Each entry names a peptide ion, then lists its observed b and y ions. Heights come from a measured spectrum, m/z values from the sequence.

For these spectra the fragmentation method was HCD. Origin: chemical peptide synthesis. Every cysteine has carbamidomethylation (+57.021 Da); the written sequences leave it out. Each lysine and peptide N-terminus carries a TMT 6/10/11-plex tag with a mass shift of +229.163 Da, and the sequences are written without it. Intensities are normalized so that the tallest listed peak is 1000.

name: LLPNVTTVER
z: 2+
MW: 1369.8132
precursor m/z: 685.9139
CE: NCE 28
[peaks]
175.119, int 450 y1
304.162, int 20 y2
343.254, int 720 b1
403.230, int 20 y3
456.338, int 1000 b2
458.248, int 30 y8²⁺
504.278, int 30 y4
514.790, int 30 y9²⁺
605.325, int 40 y5
667.434, int 70 b4
704.394, int 30 y6
766.502, int 90 b5
818.437, int 20 y7
867.550, int 60 b6
915.489, int 860 y8
968.598, int 60 b7
1028.573, int 330 y9
1067.666, int 60 b8
1196.709, int 180 b9
END

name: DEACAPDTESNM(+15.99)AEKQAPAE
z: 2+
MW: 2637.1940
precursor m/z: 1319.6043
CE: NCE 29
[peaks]
316.150, int 80 y3
345.197, int 190 b1
387.187, int 30 y4
474.240, int 150 b2
545.277, int 140 b3
705.307, int 250 b4
776.345, int 490 b5
872.504, int 170 y6
931.936, int 20 y15²⁺
967.454, int 10 y16²⁺
988.424, int 330 b7
1001.547, int 50 y7
1062.485, int 160 b15²⁺
1072.584, int 60 y8
1089.472, int 30 b8
1126.514, int 460 b16²⁺
1162.033, int 1000 b17²⁺
1210.559, int 30 b18²⁺
1218.515, int 140 b9
1246.078, int 170 b19²⁺
1305.547, int 30 b10
1333.662, int 30 y10
1419.590, int 30 b11
1420.694, int 70 y11
1566.625, int 20 b12
1650.784, int 80 y13
1766.705, int 30 b14
1862.864, int 70 y15
1933.901, int 30 y16
END

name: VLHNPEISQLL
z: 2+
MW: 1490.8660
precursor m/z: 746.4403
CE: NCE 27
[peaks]
132.102, int 20 y1
245.186, int 70 y2
329.239, int 10 b1
373.245, int 30 y3
395.742, int 30 b5²⁺
442.323, int 30 b2
460.264, int 450 b6²⁺
516.806, int 470 b7²⁺
560.322, int 230 b8²⁺
573.361, int 20 y5
579.382, int 130 b3
624.351, int 1000 b9²⁺
680.893, int 910 b10²⁺
693.424, int 310 b4
799.456, int 90 y7
913.499, int 20 y8
919.520, int 100 b6
1032.604, int 150 b7
1119.636, int 70 b8
1247.695, int 20 b9
END

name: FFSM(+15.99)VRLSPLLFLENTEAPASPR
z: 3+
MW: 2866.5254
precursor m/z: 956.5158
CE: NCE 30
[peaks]
377.239, int 200 b1
527.294, int 600 y5
598.331, int 1000 y6
727.373, int 200 y7
768.944, int 400 b11²⁺
828.421, int 400 y8
842.478, int 400 b12²⁺
899.020, int 400 b13²⁺
942.464, int 800 y9
963.542, int 400 b14²⁺
1020.563, int 200 b15²⁺
1071.506, int 600 y10
1135.608, int 600 b17²⁺
1171.127, int 400 b18²⁺
1184.591, int 400 y11
1331.659, int 200 y12
END